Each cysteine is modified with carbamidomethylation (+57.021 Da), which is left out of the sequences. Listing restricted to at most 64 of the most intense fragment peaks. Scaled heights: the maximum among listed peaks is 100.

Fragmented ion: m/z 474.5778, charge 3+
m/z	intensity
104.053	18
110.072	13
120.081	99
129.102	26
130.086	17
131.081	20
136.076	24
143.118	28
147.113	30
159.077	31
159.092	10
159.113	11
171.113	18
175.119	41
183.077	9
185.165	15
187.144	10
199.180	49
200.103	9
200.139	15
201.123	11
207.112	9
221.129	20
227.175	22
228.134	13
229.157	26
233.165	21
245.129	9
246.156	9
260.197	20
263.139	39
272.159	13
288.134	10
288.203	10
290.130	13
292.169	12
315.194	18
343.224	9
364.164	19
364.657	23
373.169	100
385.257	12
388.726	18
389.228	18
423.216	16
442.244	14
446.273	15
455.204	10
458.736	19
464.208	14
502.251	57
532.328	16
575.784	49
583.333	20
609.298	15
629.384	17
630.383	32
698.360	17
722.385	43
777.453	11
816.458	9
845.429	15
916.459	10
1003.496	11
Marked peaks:
- 175.12: y1
- 288.20: y2
- 446.27: y4
- 583.33: y5
- 292.17: y5²⁺
- 698.36: y6
- 845.43: y7
- 423.22: y7²⁺
- 916.46: y8
- 458.74: y8²⁺
- 1003.50: y9
- 502.25: y9²⁺
- 575.78: y10²⁺
- 159.08: b2
- 272.16: b3
- 131.08: a2
- 110.07: imm H
- 120.08: imm F
Proposed sequence: TGLFSAFDHASIR
How sure: firm, 99%
Modified residues: none
Chemical formula: C64H96N18O19
Precursor error: +1.2 ppm
Share of listed intensity explained: 34%
Bond coverage: 10 of 12
Source protein: Cytochrome c1, heme protein, mitochondrial (PSYICH_LOCUS10182, A0A9P0D3K0)
Residues: 80-92
Neutral mass: 1420.712 Da

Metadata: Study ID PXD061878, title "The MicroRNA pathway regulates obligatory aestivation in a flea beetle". This one is from Psylliodes chrysocephalus. Experimental condition: material: whole body, adult females (pool of 4). Digestion: trypsin. MS instrument: Q Exactive | fragmentation: HCD.